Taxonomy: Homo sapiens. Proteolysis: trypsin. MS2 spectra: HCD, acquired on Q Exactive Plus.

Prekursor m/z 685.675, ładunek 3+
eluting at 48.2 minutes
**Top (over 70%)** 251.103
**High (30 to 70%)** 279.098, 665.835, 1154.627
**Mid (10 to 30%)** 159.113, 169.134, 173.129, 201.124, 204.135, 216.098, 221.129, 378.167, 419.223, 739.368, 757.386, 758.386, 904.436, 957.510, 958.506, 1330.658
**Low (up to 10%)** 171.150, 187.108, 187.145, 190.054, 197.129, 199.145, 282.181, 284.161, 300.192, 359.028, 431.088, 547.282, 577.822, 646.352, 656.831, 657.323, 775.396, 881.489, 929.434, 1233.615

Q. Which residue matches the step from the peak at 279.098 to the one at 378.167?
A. The gap amounts to 99.069; the matching residue is valine (V) at residue mass 99.068.

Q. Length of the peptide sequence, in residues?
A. Residue count: 17.

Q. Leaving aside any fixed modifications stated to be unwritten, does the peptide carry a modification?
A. Yes. Reportable: a diglycine remnant of ubiquitin on K9.

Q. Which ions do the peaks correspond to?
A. 204.135 y2, 419.223 y4, 547.282 y5, 646.352 y6, 775.396 y7, 904.436 y8, 1233.615 y10, 1330.658 y11, 665.835 y11^2+, 739.368 y12^2+, 279.098 b2, 378.167 b3, 187.108 y2-17, 757.386 y7-18, 656.831 y11-18^2+, 657.323 y11-17^2+, 251.103 a2, 171.150 int. VV-28, 173.129 int. VT-28, 199.145 int. VV, 201.124 int. VT, 216.098 int. QS, 282.181 int. VVT-18, 300.192 int. VVT

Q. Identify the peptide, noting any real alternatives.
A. DYVVTFPSK[GG]EEVQSQGK (0.99)

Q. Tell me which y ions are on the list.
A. y2, y4, y5, y6, y7, y8, y10, y11 and y12.

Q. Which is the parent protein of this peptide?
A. DIS3-like exonuclease 1 (DIS3L, Q8TF46), residues 344 to 360.

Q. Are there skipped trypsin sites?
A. The peptide contains none.

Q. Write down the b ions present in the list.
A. b2 and b3.